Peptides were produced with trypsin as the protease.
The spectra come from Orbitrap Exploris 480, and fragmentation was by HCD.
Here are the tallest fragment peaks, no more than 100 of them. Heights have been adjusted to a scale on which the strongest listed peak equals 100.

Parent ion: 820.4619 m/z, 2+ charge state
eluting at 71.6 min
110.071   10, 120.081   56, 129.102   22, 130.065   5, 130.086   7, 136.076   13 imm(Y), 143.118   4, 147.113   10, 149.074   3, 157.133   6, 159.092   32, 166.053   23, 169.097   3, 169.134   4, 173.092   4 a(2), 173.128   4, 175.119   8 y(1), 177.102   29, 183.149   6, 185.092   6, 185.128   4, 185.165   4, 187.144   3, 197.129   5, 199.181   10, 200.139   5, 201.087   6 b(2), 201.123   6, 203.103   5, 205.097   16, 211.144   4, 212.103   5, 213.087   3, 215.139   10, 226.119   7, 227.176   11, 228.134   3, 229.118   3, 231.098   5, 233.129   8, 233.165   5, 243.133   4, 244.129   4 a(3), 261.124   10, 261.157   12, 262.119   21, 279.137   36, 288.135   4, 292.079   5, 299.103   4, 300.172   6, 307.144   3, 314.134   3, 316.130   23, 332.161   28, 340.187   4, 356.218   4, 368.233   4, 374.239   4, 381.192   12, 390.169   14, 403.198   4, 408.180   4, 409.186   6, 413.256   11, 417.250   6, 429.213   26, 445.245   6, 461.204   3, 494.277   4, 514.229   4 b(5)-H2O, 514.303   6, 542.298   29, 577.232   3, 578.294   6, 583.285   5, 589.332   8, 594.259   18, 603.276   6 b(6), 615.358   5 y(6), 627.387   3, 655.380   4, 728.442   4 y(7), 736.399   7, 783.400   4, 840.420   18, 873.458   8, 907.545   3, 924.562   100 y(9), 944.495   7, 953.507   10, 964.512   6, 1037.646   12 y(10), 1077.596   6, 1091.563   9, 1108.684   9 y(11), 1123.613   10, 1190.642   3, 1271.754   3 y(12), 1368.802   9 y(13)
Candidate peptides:
#1 EAAPYAIPVLGVNLGR | 99%
Error: -0.1 ppm
Neutral mass: 1638.909 Da
Apparently also in the isolation window: GFGFITTEEGNDVFAHFSQINK, charge 3, m/z 820.06; its peaks: y(1) 147.113, b(2) 205.097, y(2) 261.157, b(3) 262.119, y(3) 374.239, b(4) 409.186, y(5) 589.332, y(6) 736.399, y(7) 873.458, y(8) 944.495, y(9) 1091.563